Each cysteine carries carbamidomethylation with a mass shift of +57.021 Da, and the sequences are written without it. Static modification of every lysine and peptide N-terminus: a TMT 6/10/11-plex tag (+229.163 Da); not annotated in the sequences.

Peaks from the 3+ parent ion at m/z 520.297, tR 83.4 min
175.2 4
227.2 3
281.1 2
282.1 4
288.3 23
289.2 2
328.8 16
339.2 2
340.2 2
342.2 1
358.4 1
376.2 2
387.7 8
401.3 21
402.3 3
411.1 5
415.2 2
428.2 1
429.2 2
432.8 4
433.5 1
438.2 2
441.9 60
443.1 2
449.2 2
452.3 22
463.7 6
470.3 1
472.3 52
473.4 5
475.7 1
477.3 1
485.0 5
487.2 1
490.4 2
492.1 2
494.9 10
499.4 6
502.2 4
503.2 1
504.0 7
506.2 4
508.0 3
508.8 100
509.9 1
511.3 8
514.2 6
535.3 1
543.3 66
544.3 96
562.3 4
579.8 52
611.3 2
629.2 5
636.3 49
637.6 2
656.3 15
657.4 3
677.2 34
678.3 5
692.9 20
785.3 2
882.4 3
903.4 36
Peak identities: 175.2 y1, 288.3 y2, 401.3 y3, 472.3 y4, 543.3 y5, 656.3 y6, 328.8 y6++, 882.4 y8, 441.9 y8++, 499.4 y9++, 562.3 b3, 677.2 b4, 903.4 b6, 452.3 b6++, 508.8 b7++, 544.3 b8++, 579.8 b9++, 636.3 b10++, 692.9 b11++, 402.3 y3 M+1, 473.4 y4 M+1, 657.4 y6 M+1, 678.3 b4 M+1
Ranked matches:
#1 QGFDPEIAALIR, 99%
PTMs: only the fixed ones; Elemental formula: C68[13C]4H116N17[15N]O20; Share of listed intensity explained: 85%; Cleavages seen: 8 of 11; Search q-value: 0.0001; Protein match: Transmembrane protein 178B (Tmem178b, A0A5F8MQ13); Protein positions: 115-126; Residues the ladder does not order: Q1-F3, P5-E6

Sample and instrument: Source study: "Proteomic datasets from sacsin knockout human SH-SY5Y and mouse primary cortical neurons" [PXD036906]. Sample from Mus musculus. The proteins had been digested by trypsin. Precursors were fragmented using CID. Fragment tolerance: 0.5 m/z.